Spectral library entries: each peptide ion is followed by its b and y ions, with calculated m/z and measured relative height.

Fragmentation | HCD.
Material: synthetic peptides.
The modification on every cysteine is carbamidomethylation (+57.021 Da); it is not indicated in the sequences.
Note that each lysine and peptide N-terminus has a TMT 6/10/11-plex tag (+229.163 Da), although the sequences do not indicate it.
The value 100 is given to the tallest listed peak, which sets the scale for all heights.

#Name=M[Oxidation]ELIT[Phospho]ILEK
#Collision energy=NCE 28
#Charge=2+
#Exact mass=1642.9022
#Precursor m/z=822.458
[1268.641,14](b8)  [1267.711,10](y8)  [1138.669,12](y7)  [1025.584,7](y6)
[912.500,16](y5)  [731.486,100](y4)  [618.402,54](y3)  [506.248,32](b2)
[505.318,45](y2)  [377.206,22](b1)  [376.276,72](y1)

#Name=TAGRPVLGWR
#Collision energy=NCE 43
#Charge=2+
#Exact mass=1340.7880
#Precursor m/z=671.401
[981.604,6](b8)  [811.499,3](b6)  [727.425,54](y6)  [630.372,3](y5)
[615.378,11](b4)  [584.345,8](b9^2)  [531.304,9](y4)  [506.296,7](y9^2)
[491.306,6](b8^2)  [470.777,2](y8^2)  [462.795,2](b7^2)  [459.276,17](b3)
[418.220,12](y3)  [406.253,3](b6^2)  [402.255,24](b2)  [364.216,2](y6^2)
[361.198,10](y2)  [331.218,39](b1)  [175.119,100](y1)

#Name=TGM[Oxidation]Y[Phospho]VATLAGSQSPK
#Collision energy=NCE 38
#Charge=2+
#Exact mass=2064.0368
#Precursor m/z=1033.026
[1530.777,2](y12)  [1290.600,1](b10)  [1287.747,3](y11)  [1233.579,3](b9)
[1188.679,10](y10)  [1162.542,2](b8)  [1117.641,8](y9)  [1049.458,1](b7)
[1016.594,12](y8)  [948.410,3](b6)  [903.510,21](y7)  [877.373,3](b5)
[832.473,21](y6)  [778.304,4](b4)  [775.451,11](y5)  [688.419,8](y4)
[560.361,29](y3)  [535.275,4](b3)  [473.328,100](y2)  [388.239,12](b2)
[376.276,25](y1)  [331.218,21](b1)

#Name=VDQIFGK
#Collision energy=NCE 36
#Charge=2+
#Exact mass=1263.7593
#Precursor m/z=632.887
[936.535,46](y6)  [889.498,7](b6)  [832.477,24](b5)  [821.508,49](y5)
[693.450,26](y4)  [685.408,39](b4)  [580.366,75](y3)  [572.324,51](b3)
[444.266,100](b2)  [433.297,41](y2)  [376.276,17](y1)  [329.239,34](b1)

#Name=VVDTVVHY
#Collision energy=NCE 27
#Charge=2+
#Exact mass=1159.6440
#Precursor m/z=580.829
[842.518,100](b6)  [743.450,65](b5)  [644.382,26](b4)  [618.325,5](y5)
[543.334,20](b3)  [490.292,18](b7^2)  [428.307,3](b2)  [418.208,12](y3)
[329.239,6](b1)  [319.140,100](y2)

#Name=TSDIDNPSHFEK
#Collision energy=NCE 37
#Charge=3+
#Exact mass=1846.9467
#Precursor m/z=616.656
[1059.516,24](b8)  [973.530,10](y6)  [972.484,7](b7)  [875.431,72](b6)
[789.446,42](y4)  [761.388,82](b5)  [759.375,4](y11^2)  [736.846,2](b11^2)
[658.346,4](y9^2)  [652.387,100](y3)  [646.361,19](b4)  [598.791,3](b9^2)
[544.290,7](y7^2)  [533.277,51](b3)  [505.318,61](y2)  [487.269,18](y6^2)
[438.742,7](y5^2)  [418.250,6](b2)  [395.226,45](y4^2)  [376.276,46](y1)
[331.218,7](b1)

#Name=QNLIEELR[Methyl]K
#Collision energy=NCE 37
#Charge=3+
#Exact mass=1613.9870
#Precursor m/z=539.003
[1257.773,2](y8)  [1069.609,2](b7)  [1030.646,3](y6)  [956.525,24](b6)
[917.562,3](y5)  [827.482,20](b5)  [788.519,1](y4)  [698.440,19](b4)
[659.477,1](y3)  [620.367,3](b8^2)  [585.356,38](b3)  [572.369,7](y7^2)
[515.827,4](y6^2)  [472.272,30](b2)  [459.285,3](y5^2)  [394.763,24](y4^2)
[376.276,37](y1)  [358.229,16](b1)  [330.242,100](y3^2)  [273.700,2](y2^2)

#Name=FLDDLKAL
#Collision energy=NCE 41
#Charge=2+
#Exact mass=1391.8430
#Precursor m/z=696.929
[1016.619,14](y7)  [903.535,14](y6)  [833.461,20](b5)  [788.508,19](y5)
[720.377,100](b4)  [673.481,40](y4)  [631.381,6](b7^2)  [605.350,62](b3)
[595.863,17](b6^2)  [560.397,36](y3)  [490.323,22](b2)  [377.239,71](b1)

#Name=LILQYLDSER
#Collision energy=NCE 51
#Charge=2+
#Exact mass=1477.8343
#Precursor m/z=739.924
[1023.511,1](y8)  [860.544,1](b5)  [782.368,2](y6)  [697.481,19](b4)
[619.305,2](y5)  [569.422,38](b3)  [506.221,4](y4)  [456.338,76](b2)
[391.194,48](y3)  [343.254,100](b1)  [310.156,1](y5^2)  [304.162,8](y2)
[175.119,78](y1)

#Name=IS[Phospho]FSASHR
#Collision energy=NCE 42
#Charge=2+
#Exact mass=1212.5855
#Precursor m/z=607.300
[704.347,13](y6)  [557.279,8](y5)  [470.247,5](y4)  [399.210,6](y3)
[343.254,26](b1)  [312.178,11](y2)  [175.119,100](y1)

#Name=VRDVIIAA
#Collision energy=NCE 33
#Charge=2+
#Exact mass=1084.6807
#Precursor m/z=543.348
[996.640,1](b7)  [925.603,14](b6)  [812.519,20](b5)  [699.435,3](b4)
[600.367,5](b3)  [498.824,97](b7^2)  [486.329,2](y5)  [485.340,6](b2)
[463.305,100](b6^2)  [406.763,45](b5^2)  [350.221,13](b4^2)  [274.176,6](y3)
[161.092,25](y2)

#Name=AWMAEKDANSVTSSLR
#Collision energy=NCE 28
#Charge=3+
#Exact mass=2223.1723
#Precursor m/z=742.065
[1049.522,22](y10)  [1025.538,29](b15^2)  [968.996,14](b14^2)  [962.493,42](y15^2)
[934.495,87](y9)  [925.480,15](b13^2)  [881.964,17](b12^2)  [869.454,30](y14^2)
[863.458,20](y8)  [831.440,23](b11^2)  [818.407,23](b5)  [803.934,23](y13^2)
[781.906,40](b10^2)  [768.415,15](y12^2)  [749.415,16](y7)  [738.389,27](b9^2)
[703.894,30](y11^2)  [689.364,17](b4)  [681.368,23](b8^2)  [662.383,8](y6)
[645.849,100](b7^2)  [618.327,28](b3)  [588.336,18](b6^2)  [563.315,10](y5)
[487.287,37](b2)  [462.267,6](y4)  [375.235,7](y3)  [301.207,60](b1)
[288.203,9](y2)  [175.119,69](y1)

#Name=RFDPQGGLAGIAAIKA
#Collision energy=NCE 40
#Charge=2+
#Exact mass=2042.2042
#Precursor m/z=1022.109
[1395.852,6](y13)  [1228.664,2](b10)  [1170.741,2](y11)  [987.521,2](b7)
[977.586,1](b15^2)  [943.614,2](y8)  [872.577,5](y7)  [706.896,3](b12^2)
[702.471,8](y5)  [671.377,3](b11^2)  [648.367,100](b3)  [631.434,5](y4)
[614.835,7](b10^2)  [586.325,3](b9^2)  [560.397,10](y3)  [550.806,2](b8^2)
[533.340,6](b2)  [447.313,20](y2)  [386.271,19](b1)